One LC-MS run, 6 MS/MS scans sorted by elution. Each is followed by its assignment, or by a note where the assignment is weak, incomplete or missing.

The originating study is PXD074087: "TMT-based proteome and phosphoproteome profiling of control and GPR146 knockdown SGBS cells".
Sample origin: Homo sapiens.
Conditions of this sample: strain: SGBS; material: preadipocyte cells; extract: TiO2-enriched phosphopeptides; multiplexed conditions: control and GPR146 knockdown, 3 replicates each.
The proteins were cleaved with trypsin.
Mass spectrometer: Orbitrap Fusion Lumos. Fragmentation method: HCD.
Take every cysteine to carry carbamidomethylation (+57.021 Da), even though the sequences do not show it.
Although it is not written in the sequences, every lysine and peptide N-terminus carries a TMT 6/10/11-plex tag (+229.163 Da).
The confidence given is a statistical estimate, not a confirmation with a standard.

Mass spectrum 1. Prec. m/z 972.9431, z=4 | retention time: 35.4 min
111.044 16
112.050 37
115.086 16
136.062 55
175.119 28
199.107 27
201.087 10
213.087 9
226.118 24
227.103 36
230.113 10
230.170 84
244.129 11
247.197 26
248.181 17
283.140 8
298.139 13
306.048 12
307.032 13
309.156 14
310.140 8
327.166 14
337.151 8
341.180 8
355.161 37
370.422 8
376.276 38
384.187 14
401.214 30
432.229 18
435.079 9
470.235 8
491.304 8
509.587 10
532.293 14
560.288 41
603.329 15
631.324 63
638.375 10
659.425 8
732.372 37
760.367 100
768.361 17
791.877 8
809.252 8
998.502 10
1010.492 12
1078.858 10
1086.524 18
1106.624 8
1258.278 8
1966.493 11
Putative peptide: DSQAEPTQPEQAAEAPAEGGPQTNQLETGASS[Phospho]PER isolated at M+1
Conf.: 55%
Measured neutral mass: 3887.743 Da (M+1 peak)
Marked peaks: 175.119 -> y1 | 230.113 -> internal TGA | 230.170 -> tag ion | 283.140 -> internal GPQ | 298.139 -> internal AEP | 309.156 -> internal PTQ-H2O | 327.166 -> internal PTQ | 337.151 -> internal QPE-H2O | 355.161 -> internal QPE | 384.187 -> y3-NH3 | 401.214 -> y3 | 432.229 -> b2 | 470.235 -> y4-H3PO4 | 532.293 -> a3 | 560.288 -> b3 | 603.329 -> a4 | 631.324 -> b4 | 732.372 -> a5 | 760.367 -> b5 | 1086.524 -> b8

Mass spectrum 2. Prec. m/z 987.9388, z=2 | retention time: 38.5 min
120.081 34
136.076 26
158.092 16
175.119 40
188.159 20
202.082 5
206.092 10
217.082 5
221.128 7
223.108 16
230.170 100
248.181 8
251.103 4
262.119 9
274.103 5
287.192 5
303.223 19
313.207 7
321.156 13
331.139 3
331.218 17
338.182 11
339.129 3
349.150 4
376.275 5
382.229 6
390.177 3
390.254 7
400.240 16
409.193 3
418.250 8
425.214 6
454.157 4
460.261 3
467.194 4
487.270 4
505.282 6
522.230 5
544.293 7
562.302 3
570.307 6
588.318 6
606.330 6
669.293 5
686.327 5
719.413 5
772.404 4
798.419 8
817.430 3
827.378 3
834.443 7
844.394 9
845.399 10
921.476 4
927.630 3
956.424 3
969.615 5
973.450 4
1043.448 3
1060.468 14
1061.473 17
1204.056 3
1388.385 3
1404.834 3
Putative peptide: TSSTLDS[Phospho]EGTFNSYR isolated at M+1
Conf.: 95%
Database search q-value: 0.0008; Measured neutral mass: 1973.863 Da (M+1 peak); Residues the ladder does not order: S7-E8, G9-T10, F11-N12
Marked peaks: 120.081 -> imm(F) | 136.076 -> imm(Y) | 158.092 -> y1-NH3 | 175.119 -> y1 | 202.082 -> internal NS | 223.108 -> internal SY-CO | 230.170 -> tag ion | 251.103 -> internal SY | 262.119 -> internal FN | 303.223 -> a1 | 321.156 -> y2-NH3 | 331.139 -> internal FNS-H2O | 331.218 -> b1 | 338.182 -> y2 | 349.150 -> internal FNS | 390.254 -> a2 | 400.240 -> b2-H2O | 418.250 -> b2 | 425.214 -> y3 | 487.270 -> b3-H2O | 505.282 -> b3 | 522.230 -> y4-NH3 | 588.318 -> b4-H2O | 606.330 -> b4 | 669.293 -> y5-NH3 | 686.327 -> y5 | 719.413 -> b5 | 834.443 -> b6 | 844.394 -> y7 | 845.399 -> y7 isotope

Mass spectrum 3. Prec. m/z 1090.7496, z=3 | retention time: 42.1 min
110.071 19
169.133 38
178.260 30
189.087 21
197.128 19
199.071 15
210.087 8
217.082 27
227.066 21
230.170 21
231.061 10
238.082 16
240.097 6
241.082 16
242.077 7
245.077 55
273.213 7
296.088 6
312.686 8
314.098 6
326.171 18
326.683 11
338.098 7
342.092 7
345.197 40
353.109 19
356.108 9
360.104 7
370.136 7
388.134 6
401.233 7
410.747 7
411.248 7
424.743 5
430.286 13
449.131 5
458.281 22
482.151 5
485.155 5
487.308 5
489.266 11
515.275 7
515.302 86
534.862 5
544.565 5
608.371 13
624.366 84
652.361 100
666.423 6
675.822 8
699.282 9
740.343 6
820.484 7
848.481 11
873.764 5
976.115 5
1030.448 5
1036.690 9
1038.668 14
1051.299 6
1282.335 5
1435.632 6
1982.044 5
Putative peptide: DLGHPVEEEDELES[Phospho]GDQEDEDDESED
Conf.: 45%
Runners-up: DLGHPVEEEDELESGDQEDEDDES[Phospho]ED - 45%
Measured neutral mass: 3269.227 Da
Marked peaks, taking the likeliest candidate: 110.071 -> imm(H) | 230.170 -> tag ion | 245.077 -> y2-H2O | 326.171 -> internal PVE | 326.683 -> b4²⁺ | 342.092 -> internal DED-H2O | 345.197 -> b1 | 360.104 -> internal DED | 388.134 -> internal EEE | 424.743 -> b6²⁺ | 430.286 -> a2 | 458.281 -> b2 | 487.308 -> a3 | 489.266 -> b7²⁺ | 515.302 -> b3 | 624.366 -> a4 | 652.361 -> b4 | 675.822 -> b10²⁺ | 699.282 -> internal PVEEED | 740.343 -> b11²⁺ | 820.484 -> a6 | 848.481 -> b6

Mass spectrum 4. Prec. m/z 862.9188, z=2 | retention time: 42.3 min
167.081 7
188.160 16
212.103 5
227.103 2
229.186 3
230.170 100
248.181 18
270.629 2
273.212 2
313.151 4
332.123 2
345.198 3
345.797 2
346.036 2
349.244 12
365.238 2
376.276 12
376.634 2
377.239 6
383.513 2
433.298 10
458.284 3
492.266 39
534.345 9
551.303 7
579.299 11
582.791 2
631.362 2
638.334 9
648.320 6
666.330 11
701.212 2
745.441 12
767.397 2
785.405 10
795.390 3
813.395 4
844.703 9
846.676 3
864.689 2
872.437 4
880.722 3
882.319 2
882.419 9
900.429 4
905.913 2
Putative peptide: FDSSFS[Phospho]PNTGK
Conf.: 99%
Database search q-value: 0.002; Measured neutral mass: 1723.823 Da; Residues the ladder does not order: P7-N8
Marked peaks: 230.170 -> tag ion | 313.151 -> internal PNT | 349.244 -> a1 | 376.276 -> y1 | 377.239 -> b1 | 433.298 -> y2 | 492.266 -> b2 | 534.345 -> y3 | 551.303 -> a3 | 579.299 -> b3 | 631.362 -> y4-NH3 | 638.334 -> a4 | 648.320 -> b4-H2O | 666.330 -> b4 | 745.441 -> y5 | 785.405 -> a5 | 795.390 -> b5-H2O | 813.395 -> b5 | 882.419 -> b6-H3PO4

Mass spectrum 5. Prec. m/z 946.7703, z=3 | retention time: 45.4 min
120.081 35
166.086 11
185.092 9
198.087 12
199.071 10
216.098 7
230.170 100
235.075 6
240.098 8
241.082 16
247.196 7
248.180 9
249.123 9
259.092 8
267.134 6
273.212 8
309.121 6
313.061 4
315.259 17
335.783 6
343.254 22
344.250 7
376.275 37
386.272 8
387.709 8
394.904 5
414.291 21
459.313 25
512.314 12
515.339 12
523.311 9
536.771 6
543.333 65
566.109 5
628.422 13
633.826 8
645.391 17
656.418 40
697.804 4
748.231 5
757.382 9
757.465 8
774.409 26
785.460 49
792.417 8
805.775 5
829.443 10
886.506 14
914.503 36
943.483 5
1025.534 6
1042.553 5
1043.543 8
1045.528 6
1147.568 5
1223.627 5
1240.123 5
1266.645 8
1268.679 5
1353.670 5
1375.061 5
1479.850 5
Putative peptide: IAELEEEQS[Phospho]QGSTTNSDWM[Oxidation]K isolated at M+1
Conf.: 25%
Runners-up: IAELEEEQSQGSTTNS[Phospho]DWM[Oxidation]K isolated at M+1 - 25%; IAELEEEQSQGS[Phospho]TTNSDWM[Oxidation]K isolated at M+1 - 15%; IAELEEEQSQGST[Phospho]TNSDWM[Oxidation]K isolated at M+1 - 10%
Measured neutral mass: 2837.289 Da (M+1 peak)
Marked peaks, taking the likeliest candidate: 230.170 -> tag ion | 315.259 -> a1 | 343.254 -> b1 | 376.275 -> y1 | 414.291 -> b2 | 459.313 -> y2-CH4SO | 515.339 -> a3 | 523.311 -> y2 | 543.333 -> b3 | 628.422 -> a4 | 645.391 -> y3-CH4SO | 656.418 -> b4 | 757.465 -> a5 | 785.460 -> b5 | 886.506 -> a6 | 914.503 -> b6 | 1025.534 -> b7-H2O | 1043.543 -> b7

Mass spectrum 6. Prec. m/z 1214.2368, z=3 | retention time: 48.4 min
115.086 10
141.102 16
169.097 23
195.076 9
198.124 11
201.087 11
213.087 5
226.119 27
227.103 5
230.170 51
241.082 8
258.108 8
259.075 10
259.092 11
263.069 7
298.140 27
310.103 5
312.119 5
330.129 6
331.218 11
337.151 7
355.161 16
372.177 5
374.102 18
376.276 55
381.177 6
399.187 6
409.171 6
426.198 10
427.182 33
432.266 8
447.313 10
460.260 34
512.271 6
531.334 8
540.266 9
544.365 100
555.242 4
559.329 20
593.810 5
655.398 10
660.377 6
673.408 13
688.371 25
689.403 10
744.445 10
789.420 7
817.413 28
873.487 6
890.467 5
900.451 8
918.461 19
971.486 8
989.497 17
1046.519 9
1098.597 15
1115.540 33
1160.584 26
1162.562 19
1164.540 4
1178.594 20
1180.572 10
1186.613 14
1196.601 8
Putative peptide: TEVEETAGS[Phospho]VPAEELVEM[Oxidation]DAEPQEAEPAK isolated at M+1
Conf.: 99%
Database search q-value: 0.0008; Measured neutral mass: 3639.689 Da (M+1 peak); Residues the ladder does not order: S9-E21, P22-Q23
Marked peaks: 141.102 -> internal PA-CO | 169.097 -> internal PA | 198.124 -> internal PQ-CO | 201.087 -> internal AE | 226.119 -> internal PQ | 227.103 -> internal EP | 230.170 -> tag ion | 241.082 -> internal EE-H2O | 258.108 -> internal QE | 259.092 -> internal EE | 263.069 -> internal M[Oxidation]D | 298.140 -> internal PAE | 312.119 -> internal AEE-H2O | 330.129 -> internal AEE | 331.218 -> b1 | 337.151 -> internal EPQ-H2O | 355.161 -> internal EPQ | 372.177 -> internal EEL | 376.276 -> y1 | 426.198 -> internal AEPQ | 427.182 -> internal PAEE | 432.266 -> a2 | 447.313 -> y2 | 460.260 -> b2 | 531.334 -> a3 | 540.266 -> internal PAEEL | 544.365 -> y3 | 555.242 -> internal PQEAE | 559.329 -> b3 | 655.398 -> y4-H2O | 660.377 -> a4 | 673.408 -> y4 | 688.371 -> b4 | 744.445 -> y5 | 789.420 -> a5 | 817.413 -> b5 | 873.487 -> y6 | 890.467 -> a6 | 900.451 -> b6-H2O | 918.461 -> b6 | 971.486 -> b7-H2O | 989.497 -> b7 | 1046.519 -> b8 | 1098.597 -> y8 | 1115.540 -> b9-H3PO4